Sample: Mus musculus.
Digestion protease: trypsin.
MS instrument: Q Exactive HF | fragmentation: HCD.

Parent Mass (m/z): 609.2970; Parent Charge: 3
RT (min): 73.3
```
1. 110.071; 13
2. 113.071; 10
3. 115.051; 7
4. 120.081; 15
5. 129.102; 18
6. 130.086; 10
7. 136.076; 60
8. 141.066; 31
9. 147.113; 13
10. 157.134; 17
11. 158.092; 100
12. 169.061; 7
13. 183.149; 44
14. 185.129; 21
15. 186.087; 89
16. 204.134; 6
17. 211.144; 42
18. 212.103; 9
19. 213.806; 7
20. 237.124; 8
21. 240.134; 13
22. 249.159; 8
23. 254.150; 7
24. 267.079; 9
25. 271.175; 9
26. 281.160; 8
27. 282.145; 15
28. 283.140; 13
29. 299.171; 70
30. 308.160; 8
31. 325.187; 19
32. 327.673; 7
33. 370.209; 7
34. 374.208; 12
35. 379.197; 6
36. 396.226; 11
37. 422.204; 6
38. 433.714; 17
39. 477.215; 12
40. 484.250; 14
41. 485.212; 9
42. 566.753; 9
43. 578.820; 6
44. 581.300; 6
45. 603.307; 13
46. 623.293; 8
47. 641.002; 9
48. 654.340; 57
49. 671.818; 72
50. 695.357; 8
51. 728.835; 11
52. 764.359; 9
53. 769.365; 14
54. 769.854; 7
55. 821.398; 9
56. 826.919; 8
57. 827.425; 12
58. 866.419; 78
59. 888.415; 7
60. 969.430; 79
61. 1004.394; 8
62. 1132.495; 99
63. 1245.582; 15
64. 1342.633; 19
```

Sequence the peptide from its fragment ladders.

The neutral mass calculated from the precursor m/z 609.2970 and charge 3+ is 1824.869 Da.

y series, C-terminal residue first, counted from water plus a proton (19.018):
y1 147.113: +128.095 = K
y2 204.134: +57.021 = G
y 654.340: +450.206 = a stretch that the mass alone does not identify
y 769.365: +115.025 = D
y 866.419: +97.054 = P
y 969.430: +103.011 = C
y 1132.495: +163.065 = Y
y 1245.582: +113.087 = L/I
y 1342.633: +97.051 = P
Interval from the last y ion to the full peptide (MH+): 483.24 = a stretch that the mass alone does not identify

b series from the N-terminal end, starting value H+ (1.007):
b2 186.087: +185.080 = a gap that may be A + N, or G + Q (this step gives no order)
b3 299.171: +113.084 = L/I
b4 370.209: +71.038 = A
b5 484.250: +114.041 = N
b6 581.300: +97.050 = P

Sequence with mass gaps: [185.080]LANPLYCPD[450.206]GK. L is written for L/I.

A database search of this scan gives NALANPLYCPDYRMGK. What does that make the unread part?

NA accounts for the 185.080 gap (calc. 185.080).
YRM accounts for the 450.206 gap (calc. 450.205).
Total: 1824.865 Da calculated, 1824.869 Da from the precursor.

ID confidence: firm, 99%
Labelled peaks:
147.113 → y1
204.134 → y2
654.340 → y5
327.673 → y5(2+)
769.365 → y6
866.419 → y7
433.714 → y7(2+)
969.430 → y8
1132.495 → y9
566.753 → y9(2+)
1245.582 → y10
623.293 → y10(2+)
1342.633 → y11
671.818 → y11(2+)
728.835 → y12(2+)
764.359 → y13(2+)
186.087 → b2
299.171 → b3
370.209 → b4
484.250 → b5
581.300 → b6
129.102 → y1-18
130.086 → y1-17
169.061 → b2-17
281.160 → b3-18
282.145 → b3-17
158.092 → a2
271.175 → a3
157.134 → internal AL-28
183.149 → internal PL-28
185.129 → internal AL
211.144 → internal PL
212.103 → internal NP
267.079 → internal YC
283.140 → internal ANP
325.187 → internal NPL
374.208 → internal PLY
396.226 → internal LANP
477.215 → internal PLYC
136.076 → imm(Y)